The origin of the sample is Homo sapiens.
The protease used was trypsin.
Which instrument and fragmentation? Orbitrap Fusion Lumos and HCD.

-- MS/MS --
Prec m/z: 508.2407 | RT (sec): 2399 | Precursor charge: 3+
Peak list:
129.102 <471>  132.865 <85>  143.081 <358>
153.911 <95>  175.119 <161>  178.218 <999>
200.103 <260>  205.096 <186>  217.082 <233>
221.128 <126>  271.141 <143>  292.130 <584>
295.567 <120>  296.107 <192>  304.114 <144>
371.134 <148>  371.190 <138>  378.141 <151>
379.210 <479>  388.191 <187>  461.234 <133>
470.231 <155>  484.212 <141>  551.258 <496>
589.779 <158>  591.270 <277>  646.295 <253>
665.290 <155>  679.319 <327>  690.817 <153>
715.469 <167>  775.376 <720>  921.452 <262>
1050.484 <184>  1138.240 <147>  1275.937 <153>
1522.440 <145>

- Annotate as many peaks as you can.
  {"551.258": "y5", "379.210": "y3", "143.081": "b2", "679.319": "y6", "591.270": "y9^2", "921.452": "y7", "646.295": "y10-H2O^2", "1050.484": "y8", "175.119": "y1", "690.817": "y11^2", "271.141": "internal-AAQ", "461.234": "y7^2"}

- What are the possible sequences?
  AAAQMEK[GG]QGDGFR (0.99)